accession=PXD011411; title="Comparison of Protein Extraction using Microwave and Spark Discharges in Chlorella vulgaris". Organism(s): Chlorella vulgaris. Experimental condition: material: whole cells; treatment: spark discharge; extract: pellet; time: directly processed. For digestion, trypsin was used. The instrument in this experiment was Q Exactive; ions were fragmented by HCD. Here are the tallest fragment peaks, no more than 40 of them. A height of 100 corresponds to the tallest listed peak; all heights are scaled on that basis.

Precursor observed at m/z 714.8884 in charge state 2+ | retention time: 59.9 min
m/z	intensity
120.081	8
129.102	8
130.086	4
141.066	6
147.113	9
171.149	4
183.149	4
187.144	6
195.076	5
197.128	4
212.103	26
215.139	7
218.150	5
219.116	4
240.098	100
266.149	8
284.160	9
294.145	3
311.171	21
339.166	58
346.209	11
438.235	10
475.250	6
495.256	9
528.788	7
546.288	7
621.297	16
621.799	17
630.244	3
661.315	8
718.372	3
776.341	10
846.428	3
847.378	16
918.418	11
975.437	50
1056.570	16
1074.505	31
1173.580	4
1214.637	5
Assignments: {"147.113": "y1", "718.372": "y6", "846.428": "y7", "1056.570": "y9", "528.788": "y9^2", "1214.637": "y11", "215.139": "b2", "129.102": "y1-H2O", "130.086": "y1-NH3", "197.128": "b2-H2O", "284.160": "b3-H2O", "187.144": "a2"}
Ranking: {"ITSAPLQQLQSDK": "strong"}
Mods: none
Error: +0.2 ppm
Intensity explained: 15%
Bonds covered: 5 of 12
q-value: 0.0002
Organism: Chlorella vulgaris
Precursor neutral mass: 1427.762 Da
Order not shown by the fragments: I1-T2, S3-A4, P5-L6, Q8-D12